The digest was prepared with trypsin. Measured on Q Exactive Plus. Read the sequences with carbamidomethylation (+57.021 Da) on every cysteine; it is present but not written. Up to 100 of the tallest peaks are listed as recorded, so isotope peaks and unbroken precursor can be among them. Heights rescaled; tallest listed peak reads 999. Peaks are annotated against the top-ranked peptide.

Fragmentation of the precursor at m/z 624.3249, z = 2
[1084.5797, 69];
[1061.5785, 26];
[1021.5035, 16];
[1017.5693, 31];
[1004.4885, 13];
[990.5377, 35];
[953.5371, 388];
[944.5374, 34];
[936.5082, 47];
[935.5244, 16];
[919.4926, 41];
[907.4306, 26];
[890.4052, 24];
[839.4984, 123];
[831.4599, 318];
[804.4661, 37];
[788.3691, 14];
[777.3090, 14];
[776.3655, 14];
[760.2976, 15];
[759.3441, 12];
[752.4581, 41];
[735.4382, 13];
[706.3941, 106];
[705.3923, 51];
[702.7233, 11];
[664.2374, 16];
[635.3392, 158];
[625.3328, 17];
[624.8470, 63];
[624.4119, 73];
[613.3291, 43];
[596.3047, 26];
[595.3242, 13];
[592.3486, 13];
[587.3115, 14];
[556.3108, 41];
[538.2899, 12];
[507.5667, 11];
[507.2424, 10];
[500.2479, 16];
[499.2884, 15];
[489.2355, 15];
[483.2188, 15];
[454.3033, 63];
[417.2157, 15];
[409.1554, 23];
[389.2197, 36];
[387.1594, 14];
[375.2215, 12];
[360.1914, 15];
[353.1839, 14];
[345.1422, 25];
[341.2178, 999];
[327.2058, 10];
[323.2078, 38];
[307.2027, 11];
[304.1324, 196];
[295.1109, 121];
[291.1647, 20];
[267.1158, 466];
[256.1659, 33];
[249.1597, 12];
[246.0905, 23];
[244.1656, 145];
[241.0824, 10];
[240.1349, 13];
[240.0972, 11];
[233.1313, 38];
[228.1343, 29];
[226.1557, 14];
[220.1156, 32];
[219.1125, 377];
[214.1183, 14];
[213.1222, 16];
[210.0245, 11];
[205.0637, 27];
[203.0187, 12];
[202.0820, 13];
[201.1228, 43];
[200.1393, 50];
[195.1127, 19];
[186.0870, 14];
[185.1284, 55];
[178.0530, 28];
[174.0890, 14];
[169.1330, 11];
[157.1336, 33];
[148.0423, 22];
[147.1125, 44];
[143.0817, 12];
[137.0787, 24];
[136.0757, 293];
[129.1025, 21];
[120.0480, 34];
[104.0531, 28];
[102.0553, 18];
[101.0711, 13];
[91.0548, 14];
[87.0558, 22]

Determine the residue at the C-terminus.
Lysine, symbol K.

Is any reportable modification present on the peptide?
Modifications to report: none.

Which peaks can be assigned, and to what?
341.2178 y3 | 267.1158 a2 | 953.5371 y9 | 136.0757 Imm-Y | 244.1656 y2 | 839.4984 y8 | 295.1109 b2 | 1084.5797 y10 | 454.3033 y4 | 936.5082 y9-NH3 | 147.1125 y1 | 752.4581 y7 | 323.2078 y3-H2O | 104.0531 Imm-M | 907.4306 b8 | 890.4052 b8-NH3 | 137.0787 Imm-Y iso1 | 246.0905 int MN | 409.1554 b3 | 87.0558 Imm-N | 129.1025 y1-H2O | 195.1127 int PP | 935.5244 y9-H2O | 664.2374 b6-NH3 | 174.0890 int NS-CO | 387.1594 int NSQG | 226.1557 y2-H2O | 186.0870 int QG | 101.0711 Imm-Q | 735.4382 y7-NH3 | 1004.4885 b9 | 202.0820 int NS

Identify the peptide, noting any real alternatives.
YMNSQGLLPPK
Match confidence: 99%